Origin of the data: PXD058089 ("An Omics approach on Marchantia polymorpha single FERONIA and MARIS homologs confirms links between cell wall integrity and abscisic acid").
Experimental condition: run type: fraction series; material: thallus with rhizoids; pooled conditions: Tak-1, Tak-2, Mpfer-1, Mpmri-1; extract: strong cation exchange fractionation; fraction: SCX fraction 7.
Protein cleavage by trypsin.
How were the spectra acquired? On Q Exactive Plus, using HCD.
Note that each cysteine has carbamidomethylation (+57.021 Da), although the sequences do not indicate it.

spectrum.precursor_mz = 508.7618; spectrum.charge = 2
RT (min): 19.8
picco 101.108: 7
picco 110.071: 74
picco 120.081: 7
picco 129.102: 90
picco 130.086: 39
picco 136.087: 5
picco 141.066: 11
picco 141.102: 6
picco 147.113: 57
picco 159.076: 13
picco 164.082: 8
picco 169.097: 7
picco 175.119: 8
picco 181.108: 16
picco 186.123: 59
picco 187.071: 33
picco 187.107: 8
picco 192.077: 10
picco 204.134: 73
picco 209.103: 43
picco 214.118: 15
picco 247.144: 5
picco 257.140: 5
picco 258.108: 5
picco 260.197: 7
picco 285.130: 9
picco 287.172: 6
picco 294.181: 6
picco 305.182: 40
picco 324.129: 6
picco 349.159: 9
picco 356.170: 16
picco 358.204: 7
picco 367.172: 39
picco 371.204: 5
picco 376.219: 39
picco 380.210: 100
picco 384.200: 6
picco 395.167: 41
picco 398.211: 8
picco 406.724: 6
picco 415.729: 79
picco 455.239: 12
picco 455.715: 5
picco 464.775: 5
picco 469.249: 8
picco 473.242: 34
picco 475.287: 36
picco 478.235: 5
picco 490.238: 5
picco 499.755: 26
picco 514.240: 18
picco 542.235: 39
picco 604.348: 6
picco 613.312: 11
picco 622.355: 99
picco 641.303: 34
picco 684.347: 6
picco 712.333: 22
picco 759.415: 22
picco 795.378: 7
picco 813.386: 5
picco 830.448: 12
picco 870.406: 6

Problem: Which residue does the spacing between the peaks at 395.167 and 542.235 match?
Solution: The two peaks differ by 147.068; this matches phenylalanine (F), residue mass 147.068.

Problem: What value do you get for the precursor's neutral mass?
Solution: 1015.509 Da, which is the difference m/z − 1.00728 multiplied by 2.

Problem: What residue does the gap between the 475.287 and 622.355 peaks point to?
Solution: Here the gap is 147.068, a match for phenylalanine (F) with its residue mass of 147.068.

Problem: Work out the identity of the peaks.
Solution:
147.11 → y1
204.13 → y2
305.18 → y3
376.22 → y4
475.29 → y5
622.36 → y6
759.42 → y7
380.21 → y7^2
830.45 → y8
415.73 → y8^2
473.24 → y9^2
187.07 → b2
258.11 → b3
395.17 → b4
542.24 → b5
641.30 → b6
712.33 → b7
813.39 → b8
870.41 → b9
129.10 → y1-H2O
130.09 → y1-NH3
186.12 → y2-H2O
187.11 → y2-NH3
287.17 → y3-H2O
358.20 → y4-H2O
604.35 → y6-H2O
371.20 → y7-H2O^2
406.72 → y8-H2O^2
795.38 → b8-H2O
159.08 → a2
367.17 → a4
514.24 → a5
613.31 → a6
684.35 → a7
499.76 → precursor-H2O^2
181.11 → int AH-CO
209.10 → int AH
247.14 → int FV
324.13 → int DAH
356.17 → int AHF
384.20 → int HFV
455.24 → int AHFV
101.11 → immonium K
110.07 → immonium H
120.08 → immonium F

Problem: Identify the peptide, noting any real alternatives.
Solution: ADAHFVATGK, probability 0.99

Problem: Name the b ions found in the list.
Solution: b2, b3, b4, b5, b6, b7, b8 and b9.